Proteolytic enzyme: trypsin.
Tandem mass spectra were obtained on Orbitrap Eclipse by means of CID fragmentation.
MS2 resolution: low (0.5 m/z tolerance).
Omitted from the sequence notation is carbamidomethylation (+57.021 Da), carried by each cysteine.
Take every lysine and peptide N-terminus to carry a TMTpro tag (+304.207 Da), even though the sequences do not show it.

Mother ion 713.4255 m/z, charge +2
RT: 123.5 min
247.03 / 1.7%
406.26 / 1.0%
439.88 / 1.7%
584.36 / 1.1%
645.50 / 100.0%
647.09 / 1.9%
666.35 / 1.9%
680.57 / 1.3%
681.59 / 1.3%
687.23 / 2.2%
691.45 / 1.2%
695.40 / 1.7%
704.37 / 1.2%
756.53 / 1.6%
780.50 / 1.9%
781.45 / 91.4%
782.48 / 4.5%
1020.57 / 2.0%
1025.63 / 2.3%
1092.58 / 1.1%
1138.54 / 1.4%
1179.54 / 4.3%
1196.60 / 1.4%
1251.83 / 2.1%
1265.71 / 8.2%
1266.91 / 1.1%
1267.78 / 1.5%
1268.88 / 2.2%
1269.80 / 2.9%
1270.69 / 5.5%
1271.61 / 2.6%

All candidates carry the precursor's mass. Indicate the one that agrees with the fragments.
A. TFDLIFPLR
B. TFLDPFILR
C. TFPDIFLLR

Answer: B
The number of matched b and y ions is 6 for A, 8 for B and 5 for C.

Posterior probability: 0.99
Ion assignments:
645.50: y5
781.45: b4
782.48: b4 isotope
1020.57: y8
1025.63: b6
1251.83: b8